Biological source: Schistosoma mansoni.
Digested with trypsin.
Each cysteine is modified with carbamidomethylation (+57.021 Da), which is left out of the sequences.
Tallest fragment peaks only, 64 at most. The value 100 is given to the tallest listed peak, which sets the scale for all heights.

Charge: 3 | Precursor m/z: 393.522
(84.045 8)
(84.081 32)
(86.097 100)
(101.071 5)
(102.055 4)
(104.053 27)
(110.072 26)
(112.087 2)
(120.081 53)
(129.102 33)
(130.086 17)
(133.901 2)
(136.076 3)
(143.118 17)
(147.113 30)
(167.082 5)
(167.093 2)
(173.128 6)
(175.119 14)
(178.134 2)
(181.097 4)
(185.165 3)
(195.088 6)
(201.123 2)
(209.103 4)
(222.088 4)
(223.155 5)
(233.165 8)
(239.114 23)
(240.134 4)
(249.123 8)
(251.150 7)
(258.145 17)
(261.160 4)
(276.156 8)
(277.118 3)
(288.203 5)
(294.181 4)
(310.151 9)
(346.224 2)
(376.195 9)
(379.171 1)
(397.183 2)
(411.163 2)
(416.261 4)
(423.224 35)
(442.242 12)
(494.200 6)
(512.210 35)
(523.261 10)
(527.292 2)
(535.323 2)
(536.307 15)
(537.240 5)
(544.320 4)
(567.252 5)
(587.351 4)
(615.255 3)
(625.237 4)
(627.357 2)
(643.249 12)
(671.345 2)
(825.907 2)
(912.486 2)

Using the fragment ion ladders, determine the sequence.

At charge 3+, a precursor m/z of 393.522 gives a neutral mass of 1177.544 Da.

y ions: C-terminus first, starting mass water plus a proton (19.018):
y1 147.113: +128.095 = K
y2 276.156: +129.043 = E
y3 423.224: +147.068 = F
y4 536.307: +113.083 = L/I
Whole peptide (MH+) minus the last y ion: 642.24 = a stretch of undetermined residues

b-ion ladder, read starting at the N-terminus, from a single proton (1.007):
b2 239.114: +238.107 = a gap, perhaps H + T
b3 310.151: +71.037 = A
b4 397.183: +87.032 = S
b5 512.210: +115.027 = D
b6 643.249: +131.039 = M

The steps fix [238.107 Da]ASDMLFEK, where a mass stands for residues that they leave open. L is written for L/I.

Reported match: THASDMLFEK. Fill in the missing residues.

238.107: TH, 238.107 by calculation
The whole peptide comes to 1177.544 Da, against 1177.544 measured.

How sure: very high
Peaks accounted for: 147.113 is y(1), 276.156 is y(2), 423.224 is y(3), 536.307 is y(4), 239.114 is b(2), 310.151 is b(3), 397.183 is b(4), 512.210 is b(5), 643.249 is b(6), 129.102 is y(1)-H2O, 130.086 is y(1)-NH3, 258.145 is y(2)-H2O, 379.171 is b(4)-H2O, 494.200 is b(5)-H2O, 625.237 is b(6)-H2O, 615.255 is a(6), 209.103 is internal HA, 233.165 is internal LF-CO, 249.123 is internal FE-CO, 261.160 is internal LF, 277.118 is internal FE, 411.163 is internal HASD, 84.045 is immonium E-H2O, 84.081 is immonium K-NH3, 86.097 is immonium L/I, 102.055 is immonium E, 104.053 is immonium M, 110.072 is immonium H, 120.081 is immonium F